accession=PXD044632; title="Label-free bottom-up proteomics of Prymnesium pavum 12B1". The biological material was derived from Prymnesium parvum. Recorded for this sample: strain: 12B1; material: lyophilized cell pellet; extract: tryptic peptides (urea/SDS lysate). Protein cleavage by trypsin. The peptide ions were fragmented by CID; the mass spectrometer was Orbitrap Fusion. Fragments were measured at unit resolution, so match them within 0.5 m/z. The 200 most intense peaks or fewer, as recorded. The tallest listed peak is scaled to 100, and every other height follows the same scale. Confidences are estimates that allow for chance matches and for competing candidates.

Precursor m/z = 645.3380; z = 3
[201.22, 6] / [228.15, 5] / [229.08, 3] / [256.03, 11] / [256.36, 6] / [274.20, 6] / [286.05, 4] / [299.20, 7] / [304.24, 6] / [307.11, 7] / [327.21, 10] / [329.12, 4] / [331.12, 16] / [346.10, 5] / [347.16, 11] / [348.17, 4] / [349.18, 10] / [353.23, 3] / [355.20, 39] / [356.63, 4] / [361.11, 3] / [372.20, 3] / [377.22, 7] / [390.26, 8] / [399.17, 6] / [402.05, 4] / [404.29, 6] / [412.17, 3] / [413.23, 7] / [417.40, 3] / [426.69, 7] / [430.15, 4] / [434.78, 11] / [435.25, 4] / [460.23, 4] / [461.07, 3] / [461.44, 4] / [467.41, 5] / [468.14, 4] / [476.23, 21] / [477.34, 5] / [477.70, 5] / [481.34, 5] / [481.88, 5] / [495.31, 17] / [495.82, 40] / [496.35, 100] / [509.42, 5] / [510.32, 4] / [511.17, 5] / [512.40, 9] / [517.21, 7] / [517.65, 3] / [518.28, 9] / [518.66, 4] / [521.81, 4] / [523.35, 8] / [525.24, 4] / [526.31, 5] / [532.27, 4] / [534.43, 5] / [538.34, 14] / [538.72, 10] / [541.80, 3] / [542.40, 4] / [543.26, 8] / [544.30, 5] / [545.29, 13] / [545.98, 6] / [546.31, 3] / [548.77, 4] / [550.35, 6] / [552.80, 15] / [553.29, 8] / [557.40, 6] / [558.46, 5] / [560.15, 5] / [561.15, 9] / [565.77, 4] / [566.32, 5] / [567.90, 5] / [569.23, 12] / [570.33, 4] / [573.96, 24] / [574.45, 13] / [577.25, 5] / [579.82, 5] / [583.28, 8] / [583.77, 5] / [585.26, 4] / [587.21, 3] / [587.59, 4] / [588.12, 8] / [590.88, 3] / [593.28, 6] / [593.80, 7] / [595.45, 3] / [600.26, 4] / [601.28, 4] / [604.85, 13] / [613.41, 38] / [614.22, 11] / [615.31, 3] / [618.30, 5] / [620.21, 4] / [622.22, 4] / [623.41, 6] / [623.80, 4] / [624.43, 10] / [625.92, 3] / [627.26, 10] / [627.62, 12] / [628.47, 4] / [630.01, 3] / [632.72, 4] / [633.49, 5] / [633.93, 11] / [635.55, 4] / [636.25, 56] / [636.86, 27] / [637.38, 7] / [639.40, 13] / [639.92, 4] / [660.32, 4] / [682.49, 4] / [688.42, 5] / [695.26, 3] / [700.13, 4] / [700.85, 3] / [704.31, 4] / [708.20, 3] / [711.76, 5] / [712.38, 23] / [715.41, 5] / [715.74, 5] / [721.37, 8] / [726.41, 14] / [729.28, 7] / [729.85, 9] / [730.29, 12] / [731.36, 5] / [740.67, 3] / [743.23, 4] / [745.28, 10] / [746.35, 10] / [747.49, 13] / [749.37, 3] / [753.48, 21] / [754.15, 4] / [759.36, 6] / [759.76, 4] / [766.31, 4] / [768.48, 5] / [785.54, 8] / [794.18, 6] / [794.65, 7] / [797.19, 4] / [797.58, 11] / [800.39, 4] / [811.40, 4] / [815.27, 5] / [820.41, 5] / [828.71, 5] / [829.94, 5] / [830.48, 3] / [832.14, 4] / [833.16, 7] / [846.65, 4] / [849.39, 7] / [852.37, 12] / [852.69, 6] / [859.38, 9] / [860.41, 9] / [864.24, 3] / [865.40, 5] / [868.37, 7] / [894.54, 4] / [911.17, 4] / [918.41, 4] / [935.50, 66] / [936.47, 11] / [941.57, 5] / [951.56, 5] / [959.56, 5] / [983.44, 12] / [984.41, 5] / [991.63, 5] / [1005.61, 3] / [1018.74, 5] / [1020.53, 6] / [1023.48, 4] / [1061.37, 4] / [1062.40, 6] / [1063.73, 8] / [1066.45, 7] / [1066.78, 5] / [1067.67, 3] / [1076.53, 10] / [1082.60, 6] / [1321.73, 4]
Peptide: RLPGEEAVVDAALHETAR, 0.99
Matched intensity: 17%
Bond coverage: 11 of 17
Taxon: Prymnesium parvum
Order not fixed by the main ion series: R1-E5, T16-R18
Peaks accounted for: 347.16: y3, 349.18: b3-H2O, 434.78: y8^2, 476.23: y4, 477.34: y4+i, 553.29: b5, 569.23: b11^2, 604.85: b12^2, 613.41: y5, 614.22: y5+i, 627.26: y12^2, 639.40: precursor-H2O^3, 726.41: y6, 730.29: b14^2, 753.48: b7, 785.54: b15-H2O^2, 797.58: y7, 852.37: b8, 951.56: b9, 983.44: y9, 984.41: y9+i, 1082.60: y10, 1321.73: b13